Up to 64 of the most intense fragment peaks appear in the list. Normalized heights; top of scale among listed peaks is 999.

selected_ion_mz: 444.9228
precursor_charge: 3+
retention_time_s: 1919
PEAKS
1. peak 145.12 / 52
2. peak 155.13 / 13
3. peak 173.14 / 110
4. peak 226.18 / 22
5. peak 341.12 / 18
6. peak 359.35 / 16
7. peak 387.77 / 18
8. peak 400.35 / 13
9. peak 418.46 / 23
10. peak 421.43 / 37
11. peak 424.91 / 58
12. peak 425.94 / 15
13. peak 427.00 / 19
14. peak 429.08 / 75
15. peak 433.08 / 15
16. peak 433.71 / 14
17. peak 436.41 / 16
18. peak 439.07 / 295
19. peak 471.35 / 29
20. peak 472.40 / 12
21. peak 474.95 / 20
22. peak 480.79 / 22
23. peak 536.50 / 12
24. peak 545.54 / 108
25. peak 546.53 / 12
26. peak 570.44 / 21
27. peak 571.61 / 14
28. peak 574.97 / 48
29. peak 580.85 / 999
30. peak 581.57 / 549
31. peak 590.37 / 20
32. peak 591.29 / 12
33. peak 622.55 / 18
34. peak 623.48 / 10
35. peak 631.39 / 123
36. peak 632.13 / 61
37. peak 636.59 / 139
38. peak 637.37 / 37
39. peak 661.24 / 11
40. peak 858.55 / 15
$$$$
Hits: {"ATAENEFVALK(+6)K(+6)": 0.99}
Formula: C47[13C]12H97N15O19
Monoisotopic mass: 1331.7488 Da
Explained intensity: 59%
Backbone bonds with an ion: 6 of 11
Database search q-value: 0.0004
Order not shown by the fragments: N5-F7, A9-K12
Ion assignments:
471.35: y4
570.44: y5
480.79: y8 2+
545.54: y9 2+
580.85: y10 2+
631.39: y11 2+
421.43: y11 3+
173.14: b2
226.18: b3-H2O
145.12: a2
439.07: precursor-H2O 3+
472.40: y4 isotope

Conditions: Source organism: Mus musculus. The protease here was trypsin. Fragmentation was done with CID. Fragment tolerance: 0.5 m/z.